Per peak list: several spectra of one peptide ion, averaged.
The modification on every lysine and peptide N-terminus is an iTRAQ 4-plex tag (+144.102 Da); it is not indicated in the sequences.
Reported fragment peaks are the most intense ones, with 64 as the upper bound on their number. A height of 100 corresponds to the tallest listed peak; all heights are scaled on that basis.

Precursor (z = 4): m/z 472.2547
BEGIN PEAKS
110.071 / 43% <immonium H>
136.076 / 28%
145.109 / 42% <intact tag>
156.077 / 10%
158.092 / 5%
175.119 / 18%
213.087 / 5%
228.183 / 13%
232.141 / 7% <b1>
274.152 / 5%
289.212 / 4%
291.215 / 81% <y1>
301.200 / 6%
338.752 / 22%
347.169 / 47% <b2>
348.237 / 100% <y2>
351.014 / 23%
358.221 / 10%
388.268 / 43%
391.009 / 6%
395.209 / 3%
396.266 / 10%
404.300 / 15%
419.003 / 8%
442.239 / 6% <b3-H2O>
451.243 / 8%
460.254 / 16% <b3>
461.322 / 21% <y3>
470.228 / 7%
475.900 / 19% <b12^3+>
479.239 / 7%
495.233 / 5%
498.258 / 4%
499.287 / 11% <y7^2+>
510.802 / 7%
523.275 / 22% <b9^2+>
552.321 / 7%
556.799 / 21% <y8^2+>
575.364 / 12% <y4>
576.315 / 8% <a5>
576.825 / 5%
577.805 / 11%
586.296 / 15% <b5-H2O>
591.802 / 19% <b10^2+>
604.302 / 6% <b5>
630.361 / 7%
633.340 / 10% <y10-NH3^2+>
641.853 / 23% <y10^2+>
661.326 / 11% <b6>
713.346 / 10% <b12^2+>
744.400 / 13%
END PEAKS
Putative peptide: SDIGSGLDRHENIGK
Est. probability: 99%
Modified residues: only the fixed ones
Elemental formula: C73[13C]6H132N24[15N]2O27
Monoisotopic mass: 1884.9897 Da
Intensity explained: 63%
Bond coverage: 13 of 14
Organism: Plasmodium falciparum
Residues whose order the peaks leave open: G4-S5

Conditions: The analysed material came from Plasmodium falciparum. Fragmentation was carried out by HCD.